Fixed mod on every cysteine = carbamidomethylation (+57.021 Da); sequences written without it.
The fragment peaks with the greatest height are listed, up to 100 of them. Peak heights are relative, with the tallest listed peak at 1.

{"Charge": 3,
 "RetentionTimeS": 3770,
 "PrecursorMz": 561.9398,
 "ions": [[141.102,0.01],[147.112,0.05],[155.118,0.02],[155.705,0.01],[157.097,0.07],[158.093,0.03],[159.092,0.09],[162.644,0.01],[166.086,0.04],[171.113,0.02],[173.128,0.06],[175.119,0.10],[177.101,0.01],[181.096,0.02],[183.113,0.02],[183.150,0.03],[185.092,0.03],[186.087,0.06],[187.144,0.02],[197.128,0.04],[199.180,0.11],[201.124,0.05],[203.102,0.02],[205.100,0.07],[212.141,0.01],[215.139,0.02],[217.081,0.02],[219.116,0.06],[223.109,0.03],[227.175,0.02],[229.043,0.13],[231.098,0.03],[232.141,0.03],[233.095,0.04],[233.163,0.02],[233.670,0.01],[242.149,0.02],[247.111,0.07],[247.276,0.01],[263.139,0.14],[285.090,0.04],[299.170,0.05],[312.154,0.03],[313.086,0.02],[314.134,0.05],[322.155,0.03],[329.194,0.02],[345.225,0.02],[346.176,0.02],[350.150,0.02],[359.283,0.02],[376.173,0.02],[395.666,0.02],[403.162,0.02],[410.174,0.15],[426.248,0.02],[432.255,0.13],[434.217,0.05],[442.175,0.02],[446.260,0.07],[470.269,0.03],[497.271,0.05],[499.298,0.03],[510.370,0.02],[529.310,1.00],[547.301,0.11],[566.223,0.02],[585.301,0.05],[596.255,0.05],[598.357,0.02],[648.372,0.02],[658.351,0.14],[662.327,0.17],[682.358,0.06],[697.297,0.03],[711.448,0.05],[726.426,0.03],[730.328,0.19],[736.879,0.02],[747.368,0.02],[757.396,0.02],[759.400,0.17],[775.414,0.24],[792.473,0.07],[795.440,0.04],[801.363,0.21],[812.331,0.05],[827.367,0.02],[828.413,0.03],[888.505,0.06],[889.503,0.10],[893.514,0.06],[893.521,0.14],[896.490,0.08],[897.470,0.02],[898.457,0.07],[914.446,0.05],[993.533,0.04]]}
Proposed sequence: M(ox)VYWTDITEPSIGR
Reliability: firm
Could also be: -
Mods: oxidation on M1
Chemical formula: C75H114N18O24S
Monoisotopic mass: 1682.7974 Da
Explained intensity: 37%
Source protein: Nidogen-1 (NID1, P14543)
Protein positions: 991-1004
Species: Homo sapiens
Assignments: y1-NH3 (158.093); imm. W (159.092); y1 (175.119); b2-CH4SO (183.113); a2 (219.116); y2 (232.141); b2 (247.111); internal EPS (314.134); y3 (345.225); b3-CH4SO (346.176); internal WTD (403.162); b3 (410.174); y4 (432.255); y5 (529.310); internal YWTD (566.223); b4 (596.255); y6 (658.351); b5 (697.297); y7 (759.400); b6 (812.331)

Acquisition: Material from Homo sapiens was analysed. Sample details: material: kidney allograft glomeruli (laser-microdissected, FFPE). The proteins underwent trypsin digestion. The spectra were recorded on Q Exactive.